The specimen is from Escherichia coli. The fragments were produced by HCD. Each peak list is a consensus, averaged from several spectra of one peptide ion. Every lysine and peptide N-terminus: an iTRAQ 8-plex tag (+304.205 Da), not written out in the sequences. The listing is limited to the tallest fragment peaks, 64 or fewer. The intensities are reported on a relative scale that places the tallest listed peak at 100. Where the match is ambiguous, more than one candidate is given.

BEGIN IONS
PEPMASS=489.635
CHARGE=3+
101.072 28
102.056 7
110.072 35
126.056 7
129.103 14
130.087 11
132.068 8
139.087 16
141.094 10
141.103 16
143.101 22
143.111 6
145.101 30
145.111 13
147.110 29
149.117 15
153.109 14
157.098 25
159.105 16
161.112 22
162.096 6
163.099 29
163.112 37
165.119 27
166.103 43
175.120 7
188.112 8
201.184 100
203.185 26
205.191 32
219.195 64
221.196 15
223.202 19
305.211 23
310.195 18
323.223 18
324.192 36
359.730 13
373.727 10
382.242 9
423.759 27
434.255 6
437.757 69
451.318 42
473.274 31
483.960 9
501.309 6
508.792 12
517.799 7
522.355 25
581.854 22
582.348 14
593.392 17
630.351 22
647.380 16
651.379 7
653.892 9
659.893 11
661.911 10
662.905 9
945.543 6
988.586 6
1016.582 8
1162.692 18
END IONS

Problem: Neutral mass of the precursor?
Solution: Applying (m/z − 1.00728) × 3 yields 1465.883 Da.

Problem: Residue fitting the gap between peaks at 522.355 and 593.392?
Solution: The peaks are 71.037 apart, matching alanine (A) with residue mass 71.037.

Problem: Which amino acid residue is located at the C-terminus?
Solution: Lysine, K.

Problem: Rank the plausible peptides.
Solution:
  RGEVQAAK	0.99

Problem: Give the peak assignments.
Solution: imm. Q (101.072); imm. E (102.056); cleaved tag (305.211); b3²⁺ (324.192); b4²⁺ (373.727); b5²⁺ (437.757); y1 (451.318); b6²⁺ (473.274); precursor-NH3³⁺ (483.960); b2-NH3 (501.309); b7²⁺ (508.792); y2 (522.355); y3 (593.392); b3-NH3 (630.351); b3 (647.380); b6 (945.543); a7 (988.586); b7 (1016.582)

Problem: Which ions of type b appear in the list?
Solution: b3, b4, b5, b6 and b7.

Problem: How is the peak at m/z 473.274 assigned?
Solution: The signal at m/z 473.274 is annotated b6²⁺: the first 6 residues (RGEVQA), charge 2+.

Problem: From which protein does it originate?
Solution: L-lactate dehydrogenase (lldD, P33232), residues 87 to 94.

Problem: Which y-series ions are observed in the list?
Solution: y1, y2 and y3.